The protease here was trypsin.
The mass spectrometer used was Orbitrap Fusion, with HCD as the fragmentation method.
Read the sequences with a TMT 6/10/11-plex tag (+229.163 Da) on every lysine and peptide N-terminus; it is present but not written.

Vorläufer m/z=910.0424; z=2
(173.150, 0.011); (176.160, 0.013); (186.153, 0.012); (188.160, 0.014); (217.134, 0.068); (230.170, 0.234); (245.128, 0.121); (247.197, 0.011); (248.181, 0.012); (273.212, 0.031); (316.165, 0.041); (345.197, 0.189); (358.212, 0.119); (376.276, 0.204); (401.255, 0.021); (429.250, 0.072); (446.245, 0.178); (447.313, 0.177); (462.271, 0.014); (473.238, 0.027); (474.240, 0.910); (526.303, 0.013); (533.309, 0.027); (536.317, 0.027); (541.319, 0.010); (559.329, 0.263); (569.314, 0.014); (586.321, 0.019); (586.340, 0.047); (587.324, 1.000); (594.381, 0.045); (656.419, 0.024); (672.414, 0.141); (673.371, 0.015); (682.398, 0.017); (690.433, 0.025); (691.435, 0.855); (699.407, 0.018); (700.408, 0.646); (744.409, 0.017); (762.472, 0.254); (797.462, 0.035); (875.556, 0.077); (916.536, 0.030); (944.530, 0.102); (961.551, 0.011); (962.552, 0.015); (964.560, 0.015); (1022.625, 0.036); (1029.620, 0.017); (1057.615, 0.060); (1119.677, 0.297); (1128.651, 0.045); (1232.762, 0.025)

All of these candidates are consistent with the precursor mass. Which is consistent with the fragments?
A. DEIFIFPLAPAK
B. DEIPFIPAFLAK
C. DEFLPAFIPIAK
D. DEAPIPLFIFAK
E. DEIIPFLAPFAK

The answer is DEIIPFLAPFAK, option E.

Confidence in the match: near certain
Marked peaks:
587.324 b3
474.240 b2
691.435 y4
700.408 b4
1119.677 y8
559.329 a3
762.472 y5
230.170 intact tag
376.276 y1
345.197 b1
446.245 a2
447.313 y2
672.414 a4
245.128 int(PF)
358.212 int(IPF)
944.530 b6
875.556 y6
429.250 int(PFLA)
217.134 int(PF-CO)
1057.615 b7
1128.651 b8
594.381 y3
316.165 int(APF)
1022.625 y7
797.462 b5
916.536 a6
1232.762 y9
682.398 b4-H2O
1029.620 a7
673.371 int(PFLAPF)
569.314 b3-H2O
526.303 int(PFLAP)